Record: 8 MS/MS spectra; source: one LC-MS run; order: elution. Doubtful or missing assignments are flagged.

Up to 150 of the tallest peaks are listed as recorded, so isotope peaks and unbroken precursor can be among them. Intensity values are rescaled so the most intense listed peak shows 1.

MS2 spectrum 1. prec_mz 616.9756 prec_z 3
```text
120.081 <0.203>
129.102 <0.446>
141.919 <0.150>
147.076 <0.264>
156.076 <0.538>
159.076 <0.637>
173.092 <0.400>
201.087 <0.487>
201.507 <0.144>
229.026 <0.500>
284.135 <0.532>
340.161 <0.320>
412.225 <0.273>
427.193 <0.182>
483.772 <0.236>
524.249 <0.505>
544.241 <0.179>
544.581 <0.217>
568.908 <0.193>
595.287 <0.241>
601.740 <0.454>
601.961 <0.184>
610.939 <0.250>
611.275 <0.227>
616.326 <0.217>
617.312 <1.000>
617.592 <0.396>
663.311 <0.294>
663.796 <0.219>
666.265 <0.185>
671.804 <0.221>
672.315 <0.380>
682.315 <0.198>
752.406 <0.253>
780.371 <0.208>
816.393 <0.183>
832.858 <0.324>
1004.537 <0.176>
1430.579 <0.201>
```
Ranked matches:
1. KPRPSADLTNSSAPSPSH (prob. 0.90)
PTMs: none | Theoretical neutral mass: 1847.9126 Da | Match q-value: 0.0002 | Measured neutral mass: 1847.905 Da
Peak labels: y1 156.076, y5 524.249, y3 340.161, b7 752.406, y6 595.287, b9^2+ 483.772, y7 682.315, y4 427.193

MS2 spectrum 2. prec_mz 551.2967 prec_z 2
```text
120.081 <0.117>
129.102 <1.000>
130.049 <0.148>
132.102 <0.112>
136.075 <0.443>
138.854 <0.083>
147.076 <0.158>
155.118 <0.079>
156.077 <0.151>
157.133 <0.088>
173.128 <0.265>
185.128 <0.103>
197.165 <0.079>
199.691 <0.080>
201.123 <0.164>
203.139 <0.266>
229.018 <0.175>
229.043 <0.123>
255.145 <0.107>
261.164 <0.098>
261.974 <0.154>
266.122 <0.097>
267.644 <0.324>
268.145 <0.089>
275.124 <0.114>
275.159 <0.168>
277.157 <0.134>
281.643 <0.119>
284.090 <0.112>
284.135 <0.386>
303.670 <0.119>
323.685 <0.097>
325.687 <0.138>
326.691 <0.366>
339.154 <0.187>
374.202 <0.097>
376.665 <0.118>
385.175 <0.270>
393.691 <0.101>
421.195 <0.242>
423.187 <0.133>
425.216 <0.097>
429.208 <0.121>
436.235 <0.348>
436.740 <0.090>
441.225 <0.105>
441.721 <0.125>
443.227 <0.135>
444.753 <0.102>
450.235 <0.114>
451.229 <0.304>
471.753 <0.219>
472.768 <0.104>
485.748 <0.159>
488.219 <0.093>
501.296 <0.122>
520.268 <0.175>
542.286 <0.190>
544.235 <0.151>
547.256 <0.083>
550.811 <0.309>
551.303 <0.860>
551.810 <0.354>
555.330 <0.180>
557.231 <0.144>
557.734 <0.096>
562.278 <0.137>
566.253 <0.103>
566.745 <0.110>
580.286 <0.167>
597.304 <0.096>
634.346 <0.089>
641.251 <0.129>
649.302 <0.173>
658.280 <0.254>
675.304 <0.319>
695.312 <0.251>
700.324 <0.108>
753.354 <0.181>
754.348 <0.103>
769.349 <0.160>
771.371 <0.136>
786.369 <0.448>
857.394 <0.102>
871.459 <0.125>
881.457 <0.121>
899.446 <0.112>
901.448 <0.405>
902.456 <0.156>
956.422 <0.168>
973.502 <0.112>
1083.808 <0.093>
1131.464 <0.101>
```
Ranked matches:
1. KANDDNKIAL (prob. 0.99)
PTMs: none | Theoretical neutral mass: 1100.5826 Da | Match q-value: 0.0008 | Measured neutral mass: 1100.579 Da
Peak labels: b7 786.369, b7-NH3^2+ 385.175, y2 203.139, b6 658.280, precursor-H2O^2+ 542.286, b7-NH3 769.349, b9^2+ 485.748, b5 544.235, b6-NH3 641.251, a8 871.459, b8-NH3^2+ 441.721, b8-H2O 881.457, b4 429.208, b8^2+ 450.235, y1 132.102, b8 899.446, y9 973.502, b8-H2O^2+ 441.225, y2-H2O 185.128, b7^2+ 393.691

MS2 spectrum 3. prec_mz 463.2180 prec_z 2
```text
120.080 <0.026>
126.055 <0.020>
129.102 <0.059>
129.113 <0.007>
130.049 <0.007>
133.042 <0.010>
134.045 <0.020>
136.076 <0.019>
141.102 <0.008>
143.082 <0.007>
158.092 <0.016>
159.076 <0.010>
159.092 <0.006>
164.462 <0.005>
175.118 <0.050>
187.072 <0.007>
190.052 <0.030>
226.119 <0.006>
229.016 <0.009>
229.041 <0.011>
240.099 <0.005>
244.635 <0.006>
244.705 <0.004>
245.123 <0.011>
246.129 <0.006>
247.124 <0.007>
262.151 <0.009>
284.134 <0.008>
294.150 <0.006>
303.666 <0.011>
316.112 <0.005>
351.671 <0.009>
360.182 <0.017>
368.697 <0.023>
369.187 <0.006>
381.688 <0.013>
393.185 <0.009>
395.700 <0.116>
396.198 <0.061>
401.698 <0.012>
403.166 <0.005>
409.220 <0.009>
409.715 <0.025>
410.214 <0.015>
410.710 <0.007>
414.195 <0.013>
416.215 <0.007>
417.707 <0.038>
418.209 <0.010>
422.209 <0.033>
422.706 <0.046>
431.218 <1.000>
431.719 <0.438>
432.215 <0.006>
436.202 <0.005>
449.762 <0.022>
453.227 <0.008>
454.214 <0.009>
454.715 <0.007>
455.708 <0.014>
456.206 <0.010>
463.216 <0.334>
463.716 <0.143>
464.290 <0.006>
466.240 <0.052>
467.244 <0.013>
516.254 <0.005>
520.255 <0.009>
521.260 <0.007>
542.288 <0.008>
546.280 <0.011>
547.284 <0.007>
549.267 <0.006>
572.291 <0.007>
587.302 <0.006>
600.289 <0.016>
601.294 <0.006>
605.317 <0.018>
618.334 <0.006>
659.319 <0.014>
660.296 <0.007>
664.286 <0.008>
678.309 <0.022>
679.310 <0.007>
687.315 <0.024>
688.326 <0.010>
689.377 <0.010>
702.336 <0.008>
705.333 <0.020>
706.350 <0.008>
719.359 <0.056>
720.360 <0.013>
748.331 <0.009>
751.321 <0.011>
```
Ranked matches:
1. (ac)-M(ox)NRGFSR (prob. 0.99)
PTMs: acetylation on the N-terminus and oxidation on M1 | Theoretical neutral mass: 924.4236 Da | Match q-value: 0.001 | Measured neutral mass: 924.421 Da
Peak labels: precursor-CH4SO^2+ 431.218, precursor-CH4SO^2+ M+1 431.719, precursor^2+ 463.216, precursor^2+ M+1 463.716, b3-CH4SO 396.198, y6-NH3 719.359, y4 466.240, y1 175.118, b1 190.052, imm(F) 120.080, b6-CH4SO 687.315, y6^2+ 368.697, y5-NH3 605.317, y6-NH3^2+ 360.182, y1-NH3 158.092, b5-CH4SO 600.289, y6-NH3 M+1 720.360, y4 M+1 467.244, y2-NH3 245.123, b6 751.321, precursor-H2O^2+ 454.214, y3 409.220, y2 262.151, b5 664.286, imm(R) 129.113, precursor-H2O^2+ M+1 454.715, b5-CH4SO M+1 601.294, b2-CH4SO 240.099

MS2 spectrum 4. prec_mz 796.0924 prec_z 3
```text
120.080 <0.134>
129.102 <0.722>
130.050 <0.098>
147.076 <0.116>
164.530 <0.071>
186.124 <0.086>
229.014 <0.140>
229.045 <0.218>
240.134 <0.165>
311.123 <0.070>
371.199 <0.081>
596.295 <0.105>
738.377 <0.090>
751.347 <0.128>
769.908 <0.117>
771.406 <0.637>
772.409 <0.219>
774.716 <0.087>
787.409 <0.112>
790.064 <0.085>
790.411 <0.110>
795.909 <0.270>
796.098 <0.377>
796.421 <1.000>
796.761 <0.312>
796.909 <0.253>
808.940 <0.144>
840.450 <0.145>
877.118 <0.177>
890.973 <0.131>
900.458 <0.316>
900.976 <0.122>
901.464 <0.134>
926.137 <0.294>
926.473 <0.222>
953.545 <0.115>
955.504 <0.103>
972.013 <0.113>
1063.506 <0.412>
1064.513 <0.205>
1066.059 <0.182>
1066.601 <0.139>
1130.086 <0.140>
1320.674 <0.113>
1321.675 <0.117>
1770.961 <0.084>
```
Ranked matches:
1. KQEQVQVLIEKYEPNNSLAR (prob. 0.90)
PTMs: none | Theoretical neutral mass: 2385.2652 Da | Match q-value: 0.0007 | Measured neutral mass: 2385.255 Da
Peak labels: y7 771.406, y9 1063.506, precursor^3+ 796.098, y8 900.458, y7 M+1 772.409, y9 M+1 1064.513, b2-NH3 240.134, b7 840.450, y8 M+1 901.464, b2-H2O^2+ 120.080, y11 M+1 1321.675, b8 953.545, y11 1320.674, precursor-NH3^3+ 790.411, b5-NH3 596.295, b6^2+ 371.199

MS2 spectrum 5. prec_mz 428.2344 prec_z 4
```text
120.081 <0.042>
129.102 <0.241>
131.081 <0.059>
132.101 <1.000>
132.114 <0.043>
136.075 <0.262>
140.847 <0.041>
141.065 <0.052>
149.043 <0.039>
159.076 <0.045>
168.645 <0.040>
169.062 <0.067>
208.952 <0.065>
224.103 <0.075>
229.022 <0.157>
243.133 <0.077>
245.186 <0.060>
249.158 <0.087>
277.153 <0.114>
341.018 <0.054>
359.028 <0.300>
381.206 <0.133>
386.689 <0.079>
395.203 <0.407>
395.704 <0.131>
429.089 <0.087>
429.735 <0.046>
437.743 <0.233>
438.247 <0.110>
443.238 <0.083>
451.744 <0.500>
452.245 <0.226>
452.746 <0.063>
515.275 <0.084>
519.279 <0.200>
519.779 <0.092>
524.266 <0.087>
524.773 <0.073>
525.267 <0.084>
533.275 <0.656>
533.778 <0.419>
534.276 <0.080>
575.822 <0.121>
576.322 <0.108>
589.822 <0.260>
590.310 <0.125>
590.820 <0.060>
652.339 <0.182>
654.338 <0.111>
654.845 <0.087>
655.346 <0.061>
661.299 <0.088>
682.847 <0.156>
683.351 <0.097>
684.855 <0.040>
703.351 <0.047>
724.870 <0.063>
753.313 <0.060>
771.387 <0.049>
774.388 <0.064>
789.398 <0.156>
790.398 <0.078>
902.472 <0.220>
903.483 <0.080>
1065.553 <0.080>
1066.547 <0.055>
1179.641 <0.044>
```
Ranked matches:
1. KALSDHHIYLEGTLL (prob. 0.99)
PTMs: none | Theoretical neutral mass: 1708.9148 Da | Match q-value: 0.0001 | Measured neutral mass: 1708.908 Da
Peak labels: y1 132.101, b9^2+ 533.275, b8^2+ 451.744, b9^2+ M+1 533.778, b7^2+ 395.203, imm(Y) 136.075, b10^2+ 589.822, b8^2+ M+1 452.245, int IYLE 519.279, b6 652.339, b12^2+ 682.847, b7 789.398, b7^2+ M+1 395.704, int IY 277.153, b11^2+ 654.338, b12^2+ M+1 683.351, int IY-CO 249.158, b11^2+ M+1 654.845, b9-H2O^2+ 524.266, b9^2+ M+2 534.276, b9 1065.553, b7-NH3^2+ 386.689, b7 M+1 790.398, int LE 243.133, b9-H2O^2+ M+1 524.773, b8^2+ M+2 452.746, b11^2+ M+2 655.346, y2 245.186, int GT-CO 131.081, b9 M+1 1066.547, int GT-H2O 141.065, b7-H2O 771.387, int GT 159.076

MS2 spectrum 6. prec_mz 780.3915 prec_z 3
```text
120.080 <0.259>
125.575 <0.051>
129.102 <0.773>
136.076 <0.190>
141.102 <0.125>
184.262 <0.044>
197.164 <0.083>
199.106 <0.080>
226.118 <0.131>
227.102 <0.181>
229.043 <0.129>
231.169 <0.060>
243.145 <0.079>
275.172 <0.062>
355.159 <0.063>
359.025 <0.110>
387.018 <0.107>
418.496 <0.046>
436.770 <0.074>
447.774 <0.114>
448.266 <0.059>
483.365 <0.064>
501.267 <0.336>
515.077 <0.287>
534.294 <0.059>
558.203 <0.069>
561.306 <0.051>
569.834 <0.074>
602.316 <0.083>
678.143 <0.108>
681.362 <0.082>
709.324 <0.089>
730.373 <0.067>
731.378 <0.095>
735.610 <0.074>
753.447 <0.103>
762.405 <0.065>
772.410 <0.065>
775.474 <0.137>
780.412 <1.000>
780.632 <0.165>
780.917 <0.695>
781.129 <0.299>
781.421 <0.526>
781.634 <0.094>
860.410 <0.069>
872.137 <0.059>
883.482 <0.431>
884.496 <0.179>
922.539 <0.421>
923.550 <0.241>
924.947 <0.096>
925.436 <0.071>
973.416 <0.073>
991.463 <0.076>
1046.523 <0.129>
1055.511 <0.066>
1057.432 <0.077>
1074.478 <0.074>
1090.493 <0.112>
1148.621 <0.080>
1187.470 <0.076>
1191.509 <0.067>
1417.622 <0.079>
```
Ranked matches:
1. KIKIYEFPETDDEEENKLV (prob. 0.90)
PTMs: none | Theoretical neutral mass: 2338.1580 Da | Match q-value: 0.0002 | Measured neutral mass: 2338.153 Da
Peak labels: b7 922.539, imm(F) 120.080, b7 M+1 923.550, imm(Y) 136.076, b6 775.474, y9 1090.493, b15-H2O^2+ 924.947, b12-H2O^2+ 731.378, y12^2+ 709.324, b9 1148.621, y12 1417.622, b15-NH3^2+ 925.436, int PETDD 558.203, b14-H2O^2+ 860.410, b4 483.365, y2 231.169, int KIYE 534.294

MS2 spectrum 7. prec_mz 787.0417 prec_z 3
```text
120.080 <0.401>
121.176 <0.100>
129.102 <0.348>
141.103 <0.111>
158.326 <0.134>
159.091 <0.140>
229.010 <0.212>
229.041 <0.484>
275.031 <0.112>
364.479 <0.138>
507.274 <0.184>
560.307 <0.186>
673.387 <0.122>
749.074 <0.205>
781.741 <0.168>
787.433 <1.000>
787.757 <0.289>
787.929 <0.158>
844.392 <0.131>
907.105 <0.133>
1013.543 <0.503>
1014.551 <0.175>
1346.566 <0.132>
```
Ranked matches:
1. KGEWVDESQTGEPGWLGGELKG (prob. 0.60)
Measured neutral mass: 2358.103 Da
Peak labels: y10 1013.543, y6 560.307, y10^2+ 507.274, y10 M+1 1014.551, imm(W) 159.091, b12 1346.566, b7 844.392, y7 673.387

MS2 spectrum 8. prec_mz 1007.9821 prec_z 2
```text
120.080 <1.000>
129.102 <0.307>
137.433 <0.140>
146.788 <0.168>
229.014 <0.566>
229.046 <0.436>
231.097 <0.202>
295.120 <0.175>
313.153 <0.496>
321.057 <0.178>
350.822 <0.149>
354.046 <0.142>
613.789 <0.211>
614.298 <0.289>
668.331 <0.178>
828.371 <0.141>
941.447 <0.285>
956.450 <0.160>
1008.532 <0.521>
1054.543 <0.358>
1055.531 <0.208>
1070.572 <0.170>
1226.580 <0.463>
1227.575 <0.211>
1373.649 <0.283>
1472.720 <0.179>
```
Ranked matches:
1. KAENPQC(cam)LLGDFVTEFF (prob. 0.99)
PTMs: carbamidomethylation on C7 | Theoretical neutral mass: 2013.9506 Da | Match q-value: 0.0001 | Measured neutral mass: 2013.950 Da
Peak labels: imm(F) 120.080, y2 313.153, b11 1226.580, b9 1054.543, b8 941.447, b12 1373.649, b11^2+ 613.789, b11 M+1 1227.575, int TE 231.097, b13 1472.720, b6 668.331, b7 828.371

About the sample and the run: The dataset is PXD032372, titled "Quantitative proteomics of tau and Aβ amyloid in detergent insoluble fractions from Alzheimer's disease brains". Derived from Homo sapiens. Sample conditions: material: frontal cortex; clinical group: Alzheimer's disease. The peptides come from proteins digested with Lys-N. The mass spectrometer used was Orbitrap Eclipse, with HCD as the fragmentation method.